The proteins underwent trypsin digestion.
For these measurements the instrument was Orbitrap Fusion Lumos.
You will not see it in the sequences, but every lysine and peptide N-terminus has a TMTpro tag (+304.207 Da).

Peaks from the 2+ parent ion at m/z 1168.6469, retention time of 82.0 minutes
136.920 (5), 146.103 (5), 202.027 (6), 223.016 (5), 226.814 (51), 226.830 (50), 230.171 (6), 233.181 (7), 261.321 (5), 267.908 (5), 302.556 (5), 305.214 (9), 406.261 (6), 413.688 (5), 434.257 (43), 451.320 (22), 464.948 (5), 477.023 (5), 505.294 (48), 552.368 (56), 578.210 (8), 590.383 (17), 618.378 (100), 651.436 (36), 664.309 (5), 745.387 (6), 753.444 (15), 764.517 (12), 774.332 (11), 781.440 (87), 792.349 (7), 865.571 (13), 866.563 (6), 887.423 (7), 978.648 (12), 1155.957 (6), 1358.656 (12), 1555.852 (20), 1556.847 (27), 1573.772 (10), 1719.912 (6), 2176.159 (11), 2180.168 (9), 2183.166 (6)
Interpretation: EALYPYSDDLTIVTK (prob. 99%)
PTMs: only the fixed ones
Calculated monoisotopic mass: 2335.2808 Da
Explained intensity: 66%
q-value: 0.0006
Peak assignments: 305.214 -> whole tag | 406.261 -> a1 | 434.257 -> b1 | 451.320 -> y1 | 505.294 -> b2 | 552.368 -> y2 | 578.210 -> int. PYSDD | 590.383 -> a3 | 618.378 -> b3 | 651.436 -> y3 | 753.444 -> a4 | 764.517 -> y4 | 781.440 -> b4 | 865.571 -> y5 | 978.648 -> y6 | 1555.852 -> y11 | 1556.847 -> y11 13C